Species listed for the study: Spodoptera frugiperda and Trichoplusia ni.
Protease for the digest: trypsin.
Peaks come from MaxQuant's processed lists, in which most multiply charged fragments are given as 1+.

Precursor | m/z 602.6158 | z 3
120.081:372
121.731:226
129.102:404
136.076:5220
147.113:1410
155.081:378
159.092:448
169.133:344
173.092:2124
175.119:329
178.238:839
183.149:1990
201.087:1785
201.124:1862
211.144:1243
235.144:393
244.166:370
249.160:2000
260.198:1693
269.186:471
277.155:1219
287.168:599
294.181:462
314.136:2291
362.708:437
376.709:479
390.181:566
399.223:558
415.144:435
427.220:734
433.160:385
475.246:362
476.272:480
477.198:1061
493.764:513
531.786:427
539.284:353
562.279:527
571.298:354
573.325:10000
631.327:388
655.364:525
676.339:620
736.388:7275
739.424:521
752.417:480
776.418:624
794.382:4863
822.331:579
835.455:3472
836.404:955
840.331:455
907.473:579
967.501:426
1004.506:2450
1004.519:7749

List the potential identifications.
IYMSDETMVYPTDIK
Assignment confidence: near certain

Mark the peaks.
- y(5), 573.325
- y(6), 736.388
- imm. Y, 136.076
- y(7), 835.455
- int(PTD), 314.136
- a(2), 249.160
- y(2), 260.198
- y(1), 147.113
- b(2), 277.155
- int(YPTD), 477.198
- int(PTDI), 427.220
- y(5)++, 287.168
- b(7)-H2O, 822.331
- b(3)-H2O, 390.181
- y(4), 476.272
- y(1)-H2O, 129.102
- int(SDET), 433.160

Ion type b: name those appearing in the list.
b2.

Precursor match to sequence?
Computed m/z 602.6161, giving -0.4 ppm error.

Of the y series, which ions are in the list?
y1, y2, y4, y5, y6 and y7.

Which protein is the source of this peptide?
Protein yellow (LOC113498622, A0A7E5W1J7, Trichoplusia ni), residues 344 to 358.